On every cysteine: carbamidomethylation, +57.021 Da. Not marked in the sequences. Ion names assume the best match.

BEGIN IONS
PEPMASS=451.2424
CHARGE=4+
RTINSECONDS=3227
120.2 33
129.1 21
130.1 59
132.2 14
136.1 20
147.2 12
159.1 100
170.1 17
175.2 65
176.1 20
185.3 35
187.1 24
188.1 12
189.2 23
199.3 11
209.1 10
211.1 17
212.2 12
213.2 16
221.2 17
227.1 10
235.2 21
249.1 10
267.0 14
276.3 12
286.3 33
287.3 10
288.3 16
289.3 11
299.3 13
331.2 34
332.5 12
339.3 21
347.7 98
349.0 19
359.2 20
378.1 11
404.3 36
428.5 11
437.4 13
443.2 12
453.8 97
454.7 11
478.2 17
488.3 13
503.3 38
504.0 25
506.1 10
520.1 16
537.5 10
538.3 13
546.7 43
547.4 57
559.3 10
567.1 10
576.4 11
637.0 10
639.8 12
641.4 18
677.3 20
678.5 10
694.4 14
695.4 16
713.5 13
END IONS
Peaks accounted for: 175.2 is y1; 331.2 is y2; 694.4 is y5; 347.7 is y5++; 404.3 is y6++; 453.8 is y7++; 503.3 is y8++; 546.7 is y9++; 639.8 is y10++; 713.5 is y11++; 129.1 is b2; 120.2 is imm(F); 159.1 is imm(W)
Likeliest peptide: AGTFFWSVVIPHERR [0.99]
Chemical formula: C85H124N24O20; Intensity explained: 41%; Bond coverage: 10 of 14; Source protein: Autotaxin (ENPP2, Q13822); Location: 271-285; Organism: Homo sapiens; Precursor neutral mass: 1800.940 Da

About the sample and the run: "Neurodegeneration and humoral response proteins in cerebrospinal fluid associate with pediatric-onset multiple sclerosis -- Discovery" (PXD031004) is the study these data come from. The analysed material came from Homo sapiens. Conditions of this sample: material: cerebrospinal fluid; time: first demyelinating attack. Digestion of the proteins employed trypsin. Source instrument: Orbitrap Fusion. Fragment masses are of low resolution, good to about 0.5 m/z.